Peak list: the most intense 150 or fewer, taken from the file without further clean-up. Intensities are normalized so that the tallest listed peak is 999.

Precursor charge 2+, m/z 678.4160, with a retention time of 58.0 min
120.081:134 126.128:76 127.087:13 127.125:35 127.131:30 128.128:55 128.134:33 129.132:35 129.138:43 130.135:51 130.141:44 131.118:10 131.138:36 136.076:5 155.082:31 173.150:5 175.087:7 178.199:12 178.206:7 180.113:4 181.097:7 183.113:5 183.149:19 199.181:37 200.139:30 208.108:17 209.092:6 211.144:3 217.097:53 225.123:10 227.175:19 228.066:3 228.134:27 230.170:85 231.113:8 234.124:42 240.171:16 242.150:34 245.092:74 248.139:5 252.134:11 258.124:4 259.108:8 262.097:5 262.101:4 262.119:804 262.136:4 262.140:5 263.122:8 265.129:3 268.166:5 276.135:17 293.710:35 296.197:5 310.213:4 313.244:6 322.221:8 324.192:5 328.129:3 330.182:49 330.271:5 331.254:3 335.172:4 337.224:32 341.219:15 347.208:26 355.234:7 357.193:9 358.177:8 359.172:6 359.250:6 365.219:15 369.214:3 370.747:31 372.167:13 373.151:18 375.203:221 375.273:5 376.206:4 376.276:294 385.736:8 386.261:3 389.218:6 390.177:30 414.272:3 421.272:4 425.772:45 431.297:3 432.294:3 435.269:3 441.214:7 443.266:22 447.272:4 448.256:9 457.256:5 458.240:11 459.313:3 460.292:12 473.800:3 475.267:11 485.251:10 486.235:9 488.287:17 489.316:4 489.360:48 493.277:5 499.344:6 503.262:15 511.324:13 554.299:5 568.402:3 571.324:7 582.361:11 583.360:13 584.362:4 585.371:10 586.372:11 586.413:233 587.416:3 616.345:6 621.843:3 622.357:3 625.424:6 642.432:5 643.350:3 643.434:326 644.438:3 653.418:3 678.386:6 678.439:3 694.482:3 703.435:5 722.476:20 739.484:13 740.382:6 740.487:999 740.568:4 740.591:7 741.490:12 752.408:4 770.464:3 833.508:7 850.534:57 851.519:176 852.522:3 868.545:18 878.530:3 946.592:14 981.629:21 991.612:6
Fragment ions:
y1: 376.276
y2: 489.360
y3: 586.413
y4: 643.434
y5: 740.487
y5++: 370.747
y6: 868.545
y7: 981.629
b2: 262.119
b3: 375.203
b4: 488.287
b5: 616.345
y1-NH3: 359.250
y3-H2O: 568.402
y4-H2O: 625.424
y6-NH3: 851.519
b2-NH3: 245.092
b3-H2O: 357.193
b3-NH3: 358.177
b7-H2O: 752.408
a2: 234.124
a3: 347.208
a4: 460.292
int(PG-CO): 127.087
int(PG): 155.082
int(PI-CO): 183.149
int(II-CO): 199.181
int(NI-CO): 200.139
int(PI): 211.144
int(II): 227.175
int(NI): 228.134
int(IQ): 242.150
int(PGP): 252.134
int(GPI): 268.166
int(NII): 341.219
int(IIQ): 355.234
int(PGPI): 365.219
F immonium: 120.081
cleaved tag: 230.170
reporter: 126.128
reporter: 127.125
reporter: 127.131
reporter: 128.128
reporter: 128.134
reporter: 129.132
reporter: 129.138
reporter: 130.135
reporter: 130.141
reporter: 131.138
b2 isotope: 263.122
b3 isotope: 376.206
y3 isotope: 587.416
y4 isotope: 644.438
y5 isotope: 741.490
y6-NH3 isotope: 852.522
Best hit: FNIIQPGPIK[+229.1629], near certain, 99%
Modifications: a TMT 6/10/11-plex tag on K10 | Formula: C62[13C]4H107N14[15N]O15 | Calculated mass: 1354.8176 Da | Precursor mass error: -0.1 ppm | Matched intensity: 83% | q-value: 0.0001 | Species: Mus musculus | Observed mass: 1354.817 Da | Residues whose order the peaks leave open: F1-N2

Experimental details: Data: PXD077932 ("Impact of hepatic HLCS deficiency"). Sample origin: Mus musculus. Sample conditions: run type: fraction series; material: liver; genotype: Hlcs floxed; time: 24 h fasted; tmt mix: eGFP-injected control and iCre-injected Hlcs liver knockout; fraction: 6. The digest was prepared with trypsin. Acquisition details: instrument Orbitrap Fusion Lumos, fragmentation HCD.